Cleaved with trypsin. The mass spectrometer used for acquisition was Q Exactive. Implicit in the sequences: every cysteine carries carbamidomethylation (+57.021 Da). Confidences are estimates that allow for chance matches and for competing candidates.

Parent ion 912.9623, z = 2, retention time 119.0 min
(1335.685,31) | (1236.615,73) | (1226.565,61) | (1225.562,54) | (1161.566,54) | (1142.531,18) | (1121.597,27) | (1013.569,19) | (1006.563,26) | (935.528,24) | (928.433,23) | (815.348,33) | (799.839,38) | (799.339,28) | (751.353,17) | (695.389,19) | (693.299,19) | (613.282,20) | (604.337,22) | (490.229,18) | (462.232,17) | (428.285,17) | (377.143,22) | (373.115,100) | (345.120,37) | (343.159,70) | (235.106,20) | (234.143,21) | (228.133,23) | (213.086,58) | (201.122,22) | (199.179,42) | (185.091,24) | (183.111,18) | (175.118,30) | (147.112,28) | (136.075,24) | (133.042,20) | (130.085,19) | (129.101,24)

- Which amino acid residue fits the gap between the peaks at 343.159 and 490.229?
  The distance between the peaks is 147.070, which fits the residue mass of phenylalanine (F), 147.068.

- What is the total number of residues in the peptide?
  Number of residues: 16.

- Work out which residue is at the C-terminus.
  Lysine, K.

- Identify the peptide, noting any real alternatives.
  LNDFVDDAAFIRDVSK
Confidence in the match: 99%

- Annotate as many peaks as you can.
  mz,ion
129.101,y(1)-H2O
130.085,y(1)-NH3
147.112,y(1)
228.133,b(2)
234.143,y(2)
343.159,b(3)
377.143,internal-NDF
462.232,a(4)
490.229,b(4)
604.337,y(5)
935.528,y(8)
1006.563,y(9)
1121.597,y(10)
1236.615,y(11)
1335.685,y(12)

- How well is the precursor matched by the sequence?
  From the calculated m/z, 912.9600, an error of +2.6 ppm follows.